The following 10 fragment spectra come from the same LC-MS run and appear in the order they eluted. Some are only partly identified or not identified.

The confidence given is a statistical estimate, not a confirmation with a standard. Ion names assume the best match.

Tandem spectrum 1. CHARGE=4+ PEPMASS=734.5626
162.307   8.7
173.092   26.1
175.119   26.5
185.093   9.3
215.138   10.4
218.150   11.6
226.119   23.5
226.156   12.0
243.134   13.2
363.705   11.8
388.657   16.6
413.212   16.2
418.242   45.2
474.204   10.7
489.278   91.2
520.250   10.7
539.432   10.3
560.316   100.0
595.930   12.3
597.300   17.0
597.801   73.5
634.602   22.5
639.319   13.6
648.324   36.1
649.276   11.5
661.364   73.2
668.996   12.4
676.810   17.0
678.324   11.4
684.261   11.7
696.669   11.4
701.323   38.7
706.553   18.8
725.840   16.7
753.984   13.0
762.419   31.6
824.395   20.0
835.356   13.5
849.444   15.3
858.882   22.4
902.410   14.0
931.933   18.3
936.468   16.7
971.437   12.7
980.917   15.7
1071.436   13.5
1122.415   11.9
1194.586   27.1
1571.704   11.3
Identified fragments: 175.119 = y1; 418.242 = y4; 489.278 = y5; 560.316 = y6; 661.364 = y7; 762.419 = y8; 849.444 = y9; 936.468 = y10; 388.657 = b6 2+; 1122.415 = b10; 678.324 = b6-H3PO4
Proposed sequence: LS(ph)RHSDSGSDSKHDATAS(ph)SSTTAAATAR (prob. 10%); alternatively LS(ph)RHSDSGSDSKHDAT(ph)ASSSTTAAATAR (prob. 10%); alternatively LS(ph)RHSDSGSDS(ph)KHDATASSSTTAAATAR (prob. 10%); alternatively LSRHS(ph)DSGSDSKHDATAS(ph)SSTTAAATAR (prob. 10%)
Positional isomers that this scan does not fully resolve.

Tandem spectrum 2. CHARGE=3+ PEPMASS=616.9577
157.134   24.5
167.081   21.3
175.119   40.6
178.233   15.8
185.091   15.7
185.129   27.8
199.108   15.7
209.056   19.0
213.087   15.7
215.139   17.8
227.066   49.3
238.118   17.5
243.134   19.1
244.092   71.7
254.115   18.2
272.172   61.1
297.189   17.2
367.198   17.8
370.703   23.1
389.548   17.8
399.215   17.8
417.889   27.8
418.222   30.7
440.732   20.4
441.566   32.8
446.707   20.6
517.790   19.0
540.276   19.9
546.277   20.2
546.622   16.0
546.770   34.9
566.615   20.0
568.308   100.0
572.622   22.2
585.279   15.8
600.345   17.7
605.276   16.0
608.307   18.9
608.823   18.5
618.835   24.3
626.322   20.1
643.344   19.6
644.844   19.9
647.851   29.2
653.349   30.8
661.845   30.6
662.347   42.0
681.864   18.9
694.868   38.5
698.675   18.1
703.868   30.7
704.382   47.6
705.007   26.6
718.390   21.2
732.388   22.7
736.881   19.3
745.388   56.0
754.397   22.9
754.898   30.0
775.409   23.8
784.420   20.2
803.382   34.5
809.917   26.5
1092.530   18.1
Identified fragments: 784.420 = y7; 517.790 = y9 2+; 568.308 = y10 2+; 618.835 = y11 2+; 803.382 = y14 2+; 244.092 = b2; 653.349 = y12-H3PO4 2+; 703.868 = y13-H3PO4 2+; 754.397 = y14-H3PO4 2+; 227.066 = b2-NH3; 754.898 = y14-H3PO4 2+ M+1
Proposed sequence: DQTTS(ph)TTHINHISSVK (prob. 55%); alternatively DQTT(ph)STTHINHISSVK (prob. 30%)
Positional isomers that this scan does not fully resolve.

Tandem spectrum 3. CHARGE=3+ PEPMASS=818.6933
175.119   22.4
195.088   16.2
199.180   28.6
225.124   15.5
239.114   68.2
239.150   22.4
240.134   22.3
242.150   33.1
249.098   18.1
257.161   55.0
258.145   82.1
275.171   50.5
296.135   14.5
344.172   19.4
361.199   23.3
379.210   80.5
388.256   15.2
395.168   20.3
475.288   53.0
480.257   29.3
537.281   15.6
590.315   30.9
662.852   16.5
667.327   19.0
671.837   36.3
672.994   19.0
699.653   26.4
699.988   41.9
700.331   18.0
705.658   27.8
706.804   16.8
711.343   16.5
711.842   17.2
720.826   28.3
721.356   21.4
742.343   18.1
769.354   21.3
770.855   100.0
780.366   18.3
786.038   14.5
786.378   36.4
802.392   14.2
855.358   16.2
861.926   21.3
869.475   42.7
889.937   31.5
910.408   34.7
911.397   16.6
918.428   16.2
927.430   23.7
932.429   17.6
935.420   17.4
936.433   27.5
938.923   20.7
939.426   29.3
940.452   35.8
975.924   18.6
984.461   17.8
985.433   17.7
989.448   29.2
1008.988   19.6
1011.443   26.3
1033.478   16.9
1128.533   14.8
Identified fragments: 275.171 = y2; 388.256 = y3; 475.288 = y4; 590.315 = y5; 242.150 = b2; 379.210 = b3; 480.257 = b4; 537.281 = b5; 935.420 = b9; 257.161 = y2-H2O; 258.145 = y2-NH3; 869.475 = y8-H3PO4; 711.343 = y13-H3PO4 2+; 910.408 = y17-H3PO4 2+; 938.923 = y18-H3PO4 2+; 989.448 = y19-H3PO4 2+; 225.124 = b2-NH3; 361.199 = b3-H2O; 802.392 = b8-H2O; 786.038 = p-H3PO4 3+; 296.135 = internal-HTG; 711.842 = y13-H3PO4 2+ M+1; 786.378 = p-H3PO4 3+ M+1; 939.426 = y18-H3PO4 2+ M+1
Proposed sequence: LQHTGPADDGATRS(ph)PS(ph)IDSIQK (prob. 75%); alternatively LQHTGPADDGAT(ph)RSPS(ph)IDSIQK (prob. 10%); alternatively LQHTGPADDGAT(ph)RS(ph)PSIDSIQK (prob. 5%)
Positional isomers that this scan does not fully resolve.

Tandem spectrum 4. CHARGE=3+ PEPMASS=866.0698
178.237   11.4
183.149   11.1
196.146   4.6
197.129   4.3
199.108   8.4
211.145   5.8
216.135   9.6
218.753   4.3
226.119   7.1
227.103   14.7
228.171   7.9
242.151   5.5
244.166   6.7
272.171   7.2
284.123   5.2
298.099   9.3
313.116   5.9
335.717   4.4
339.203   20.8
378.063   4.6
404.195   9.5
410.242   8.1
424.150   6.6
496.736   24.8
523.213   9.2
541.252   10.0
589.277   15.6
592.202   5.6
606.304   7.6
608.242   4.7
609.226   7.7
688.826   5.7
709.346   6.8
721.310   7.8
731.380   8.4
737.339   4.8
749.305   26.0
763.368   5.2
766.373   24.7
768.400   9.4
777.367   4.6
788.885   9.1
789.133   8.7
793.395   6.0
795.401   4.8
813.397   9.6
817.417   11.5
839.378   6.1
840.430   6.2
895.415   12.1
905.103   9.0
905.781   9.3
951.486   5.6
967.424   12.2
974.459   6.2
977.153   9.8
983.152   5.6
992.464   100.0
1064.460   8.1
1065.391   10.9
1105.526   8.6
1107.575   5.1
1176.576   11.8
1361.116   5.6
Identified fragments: 244.166 = y2; 404.195 = y3; 541.252 = y4; 709.346 = y6; 766.373 = y7; 895.415 = y8; 992.464 = y9; 496.736 = y9 2+; 1105.526 = y10; 1176.576 = y11; 974.459 = y9-H2O; 813.397 = y15-H2O 2+; 313.116 = b3-H3PO4; 1065.391 = b9-NH3; 226.119 = internal-GPA; 284.123 = internal-PEG; 339.203 = internal-PLQ; 410.242 = internal-PLQA; 589.277 = internal-PEGPAH
Proposed sequence: QDS(ph)QGQKTEPLQALPEGPAHC(cam)PK (prob. 70%); alternatively QDSQGQKT(ph)EPLQALPEGPAHC(cam)PK (prob. 20%)
Positional isomers that this scan does not fully resolve.

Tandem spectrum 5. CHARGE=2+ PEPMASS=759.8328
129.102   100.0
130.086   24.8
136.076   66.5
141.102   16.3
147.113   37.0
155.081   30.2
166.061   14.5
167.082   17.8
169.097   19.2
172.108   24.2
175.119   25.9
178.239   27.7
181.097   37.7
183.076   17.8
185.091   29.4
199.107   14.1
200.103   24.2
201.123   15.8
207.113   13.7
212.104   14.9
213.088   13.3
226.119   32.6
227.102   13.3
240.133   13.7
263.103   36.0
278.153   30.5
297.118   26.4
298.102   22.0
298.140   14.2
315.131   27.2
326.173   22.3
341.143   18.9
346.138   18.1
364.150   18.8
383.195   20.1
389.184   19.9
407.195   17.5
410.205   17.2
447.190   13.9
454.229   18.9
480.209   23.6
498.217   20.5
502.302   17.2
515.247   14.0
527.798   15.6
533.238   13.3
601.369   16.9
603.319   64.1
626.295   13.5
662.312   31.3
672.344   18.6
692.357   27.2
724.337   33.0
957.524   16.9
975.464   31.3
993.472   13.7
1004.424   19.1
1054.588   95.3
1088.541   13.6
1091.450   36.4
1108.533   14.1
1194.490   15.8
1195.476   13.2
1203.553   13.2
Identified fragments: 147.113 = y1; 278.153 = y2; 407.195 = y3; 603.319 = y5; 1004.424 = y8; 1091.450 = y9; 200.103 = b2; 315.131 = b3; 515.247 = b5; 662.312 = b6; 129.102 = y1-H2O; 130.086 = y1-NH3; 389.184 = y3-H2O; 672.344 = y6-H3PO4; 993.472 = y9-H3PO4; 183.076 = b2-NH3; 297.118 = b3-H2O; 298.102 = b3-NH3; 410.205 = b4-H2O; 498.217 = b5-NH3; 172.108 = a2; 326.173 = internal-PVE
Proposed sequence: QADLSFSS(ph)PVEMK (prob. 95%)
Calculated monoisotopic mass: 1517.6473 Da
Further peaks fit a co-eluting peptide: FDTTPNELVQLNK, charge 2, m/z 759.89; its peaks: 263.103 = b2; 364.150 = b3; 502.302 = y4; 601.369 = y5; 1054.588 = y9

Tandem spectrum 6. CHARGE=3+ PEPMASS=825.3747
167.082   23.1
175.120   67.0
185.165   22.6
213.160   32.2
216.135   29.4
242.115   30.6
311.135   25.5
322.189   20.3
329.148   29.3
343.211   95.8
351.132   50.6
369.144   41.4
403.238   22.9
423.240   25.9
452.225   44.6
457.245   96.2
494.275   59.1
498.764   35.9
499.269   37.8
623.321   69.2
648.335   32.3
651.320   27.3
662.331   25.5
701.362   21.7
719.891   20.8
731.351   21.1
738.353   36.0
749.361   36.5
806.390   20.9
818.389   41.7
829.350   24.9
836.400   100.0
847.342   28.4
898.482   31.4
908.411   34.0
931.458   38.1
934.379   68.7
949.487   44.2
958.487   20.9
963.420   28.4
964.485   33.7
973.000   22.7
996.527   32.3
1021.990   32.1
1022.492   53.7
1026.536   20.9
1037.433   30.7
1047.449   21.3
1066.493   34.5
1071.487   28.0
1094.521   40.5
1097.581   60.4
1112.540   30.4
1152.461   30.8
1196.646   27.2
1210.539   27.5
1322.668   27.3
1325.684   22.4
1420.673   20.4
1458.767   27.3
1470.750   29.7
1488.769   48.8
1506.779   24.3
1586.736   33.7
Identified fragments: 175.120 = y1; 343.211 = y3; 847.342 = y7; 934.379 = y8; 1047.449 = y9; 1210.539 = y10; 1420.673 = y12; 499.269 = y5-H3PO4; 662.331 = y6-H3PO4; 749.361 = y7-H3PO4; 836.400 = y8-H3PO4; 949.487 = y9-H3PO4; 1112.540 = y10-H3PO4; 1322.668 = y12-H3PO4; 1506.779 = y14-H3PO4; 1586.736 = y14-H2O; 1021.990 = y19-H3PO4 2+; 1037.433 = b10-NH3; 1022.492 = y19-H3PO4 2+ M+1
Proposed sequence: GLYPGS(ph)SKPSPIYISSYSS(ph)PAR (prob. 40%); alternatively GLYPGSS(ph)KPSPIYISSYSS(ph)PAR (prob. 35%); alternatively GLYPGS(ph)SKPSPIYISSYS(ph)SPAR (prob. 10%); alternatively GLYPGSS(ph)KPSPIYISSYS(ph)SPAR (prob. 5%)
Positional isomers that this scan does not fully resolve.
Further peaks fit a co-eluting peptide: LVLEVAQHLGESTVR, charge 2, m/z 825.97; its peaks: 213.160 = b2; 648.335 = y6; 898.482 = y8; 1026.536 = y9; 1097.581 = y10; 1196.646 = y11; 1325.684 = y12

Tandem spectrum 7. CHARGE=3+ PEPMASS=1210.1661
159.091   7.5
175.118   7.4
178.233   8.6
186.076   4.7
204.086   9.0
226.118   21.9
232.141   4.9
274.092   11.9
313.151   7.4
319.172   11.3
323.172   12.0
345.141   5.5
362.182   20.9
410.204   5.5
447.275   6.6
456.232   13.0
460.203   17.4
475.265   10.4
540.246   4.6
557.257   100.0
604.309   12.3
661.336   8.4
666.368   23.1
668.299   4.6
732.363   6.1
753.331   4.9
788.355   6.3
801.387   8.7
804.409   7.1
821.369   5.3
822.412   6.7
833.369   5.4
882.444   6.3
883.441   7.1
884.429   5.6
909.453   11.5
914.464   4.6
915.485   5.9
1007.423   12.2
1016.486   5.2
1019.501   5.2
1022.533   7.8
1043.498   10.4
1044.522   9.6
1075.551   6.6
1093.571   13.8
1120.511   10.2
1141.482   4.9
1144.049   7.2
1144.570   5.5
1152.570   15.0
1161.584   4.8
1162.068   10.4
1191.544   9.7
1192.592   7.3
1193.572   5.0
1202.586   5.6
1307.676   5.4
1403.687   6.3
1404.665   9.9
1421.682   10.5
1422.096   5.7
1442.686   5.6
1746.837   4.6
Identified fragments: 460.203 = y4; 557.257 = y5; 362.182 = b3; 475.265 = b4; 604.309 = b5; 661.336 = b6; 732.363 = b7; 1141.482 = b10; 345.141 = y3-H2O; 801.387 = b8-H3PO4; 914.464 = b9-H3PO4; 313.151 = internal-PQS; 323.172 = internal-QPP; 410.204 = internal-PPQS
Proposed sequence: (pyro)-QLHIEGAS(ph)LELS(ph)DDDTESKTSDVNDTQPPQSE (prob. 20%); alternatively (pyro)-QLHIEGAS(ph)LELSDDDTESKTS(ph)DVNDTQPPQSE (prob. 20%); alternatively (pyro)-QLHIEGAS(ph)LELSDDDTES(ph)KTSDVNDTQPPQSE (prob. 15%); alternatively (pyro)-QLHIEGAS(ph)LELSDDDT(ph)ESKTSDVNDTQPPQSE (prob. 10%)
Positional isomers that this scan does not fully resolve.

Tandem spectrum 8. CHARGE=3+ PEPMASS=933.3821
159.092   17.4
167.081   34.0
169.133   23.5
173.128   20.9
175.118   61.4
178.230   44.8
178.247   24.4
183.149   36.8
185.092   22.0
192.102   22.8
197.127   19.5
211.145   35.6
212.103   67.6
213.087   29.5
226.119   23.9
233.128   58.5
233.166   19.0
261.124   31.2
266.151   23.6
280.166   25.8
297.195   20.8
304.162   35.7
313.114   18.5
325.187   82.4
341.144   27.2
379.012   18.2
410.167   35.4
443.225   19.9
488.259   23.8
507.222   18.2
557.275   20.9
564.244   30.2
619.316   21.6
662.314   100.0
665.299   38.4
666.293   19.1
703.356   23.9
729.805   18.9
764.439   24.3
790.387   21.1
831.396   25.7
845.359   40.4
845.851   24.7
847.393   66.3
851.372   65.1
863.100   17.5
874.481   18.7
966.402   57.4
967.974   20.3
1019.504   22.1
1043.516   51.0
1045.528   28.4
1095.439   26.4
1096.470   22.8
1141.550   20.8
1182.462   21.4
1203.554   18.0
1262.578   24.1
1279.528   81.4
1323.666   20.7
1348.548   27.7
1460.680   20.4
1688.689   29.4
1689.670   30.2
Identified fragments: 175.118 = y1; 304.162 = y2; 564.244 = y4; 665.299 = y5; 851.372 = y6; 966.402 = y7; 1095.439 = y8; 1182.462 = y9; 1279.528 = y10; 1348.548 = y11-H2O; 1688.689 = y14-H2O; 1689.670 = y14-NH3; 507.222 = b4-H3PO4; 831.396 = b7-H3PO4; 325.187 = internal-PNL; 341.144 = internal-PDQ; 159.092 = Imm-W
Proposed sequence: YT(ph)PYPNLYPDQSPSEDWTMEER (prob. 55%); alternatively YTPYPNLYPDQS(ph)PSEDWTMEER (prob. 45%)
Positional isomers that this scan does not fully resolve.

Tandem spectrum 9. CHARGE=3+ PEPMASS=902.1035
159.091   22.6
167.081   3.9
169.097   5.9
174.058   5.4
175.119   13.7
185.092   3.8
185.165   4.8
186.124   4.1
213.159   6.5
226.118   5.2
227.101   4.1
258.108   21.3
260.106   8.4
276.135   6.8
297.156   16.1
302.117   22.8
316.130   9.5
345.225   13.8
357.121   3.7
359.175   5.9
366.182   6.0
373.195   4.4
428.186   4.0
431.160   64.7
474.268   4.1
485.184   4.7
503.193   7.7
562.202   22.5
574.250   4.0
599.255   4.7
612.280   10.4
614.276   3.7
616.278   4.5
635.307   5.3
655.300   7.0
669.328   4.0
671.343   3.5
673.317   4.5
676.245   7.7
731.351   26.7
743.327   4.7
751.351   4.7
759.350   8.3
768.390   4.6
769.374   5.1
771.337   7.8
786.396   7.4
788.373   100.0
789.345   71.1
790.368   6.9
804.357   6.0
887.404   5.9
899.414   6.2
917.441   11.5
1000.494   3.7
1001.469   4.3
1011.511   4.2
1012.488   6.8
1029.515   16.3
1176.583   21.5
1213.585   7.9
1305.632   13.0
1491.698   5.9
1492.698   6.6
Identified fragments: 175.119 = y1; 345.225 = y3; 474.268 = y4; 731.351 = y6; 366.182 = y6 2+; 788.373 = y7; 1029.515 = y9; 1176.583 = y10; 1305.632 = y11; 1491.698 = y12; 786.396 = b8; 917.441 = b9; 1213.585 = b12; 1011.511 = y9-H2O; 1012.488 = y9-NH3; 768.390 = b8-H2O; 769.374 = b8-NH3; 169.097 = internal-PA; 276.135 = internal-FQ; 297.156 = internal-PAQ; 316.130 = internal-WE; 612.280 = internal-PAQWE; 759.350 = internal-PAQWEF; 159.091 = Imm-W; 1492.698 = y12 M+1
Proposed sequence: ITGTNAEVMPAQWEFQIGPC(cam)EGIR (prob. 90%)
Calculated monoisotopic mass: 2703.2785 Da

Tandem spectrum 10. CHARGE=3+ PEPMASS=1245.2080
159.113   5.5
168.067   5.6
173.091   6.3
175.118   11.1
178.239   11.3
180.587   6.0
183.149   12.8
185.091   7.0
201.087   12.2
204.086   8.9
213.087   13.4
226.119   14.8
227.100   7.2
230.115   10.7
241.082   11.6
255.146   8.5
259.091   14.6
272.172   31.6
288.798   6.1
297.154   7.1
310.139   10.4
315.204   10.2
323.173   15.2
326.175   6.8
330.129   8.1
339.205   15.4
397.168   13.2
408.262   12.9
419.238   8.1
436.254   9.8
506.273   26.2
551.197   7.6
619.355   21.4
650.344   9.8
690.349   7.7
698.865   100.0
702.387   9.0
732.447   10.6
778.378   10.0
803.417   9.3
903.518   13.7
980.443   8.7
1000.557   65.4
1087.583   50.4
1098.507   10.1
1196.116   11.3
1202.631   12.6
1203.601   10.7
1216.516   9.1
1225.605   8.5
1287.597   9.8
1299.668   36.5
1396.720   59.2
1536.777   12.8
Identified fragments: 175.118 = y1; 272.172 = y2; 419.238 = y3; 506.273 = y4; 619.355 = y5; 732.447 = y6; 1000.557 = y9; 1087.583 = y10; 1299.668 = y12; 650.344 = y12 2+; 1396.720 = y13; 698.865 = y13 2+; 201.087 = b2; 330.129 = b3; 255.146 = y2-NH3; 690.349 = y13-NH3 2+; 1536.777 = y15-H3PO4; 173.091 = a2; 185.091 = internal-SP; 213.087 = internal-PD; 241.082 = internal-EE-H2O; 259.091 = internal-EE; 310.139 = internal-PPD
Proposed sequence: AEEEEC(cam)ENDGVGGSLLC(cam)SYGT(ph)PPDSPGNLLSFPR (prob. 55%); alternatively AEEEEC(cam)ENDGVGGSLLC(cam)S(ph)YGTPPDSPGNLLSFPR (prob. 15%); alternatively AEEEEC(cam)ENDGVGGS(ph)LLC(cam)SYGTPPDSPGNLLSFPR (prob. 10%); alternatively AEEEEC(cam)ENDGVGGSLLC(cam)SY(ph)GTPPDSPGNLLSFPR (prob. 10%)
Positional isomers that this scan does not fully resolve.

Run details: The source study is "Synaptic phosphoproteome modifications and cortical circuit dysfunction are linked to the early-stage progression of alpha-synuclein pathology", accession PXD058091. Sample organism: Mus musculus. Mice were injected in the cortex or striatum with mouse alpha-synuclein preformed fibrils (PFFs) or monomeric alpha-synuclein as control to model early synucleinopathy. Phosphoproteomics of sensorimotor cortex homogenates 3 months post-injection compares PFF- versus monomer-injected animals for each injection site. Recorded for this sample: strain: C57; material: sensorimotor cortex homogenate; treatment: monomeric alpha-synuclein (control); time: 3 months post-injection; extract: phosphopeptide enrichment (PolyMAC). The protein sample was treated with trypsin for digestion. Note that the data were acquired on Orbitrap Fusion Lumos with HCD fragmentation.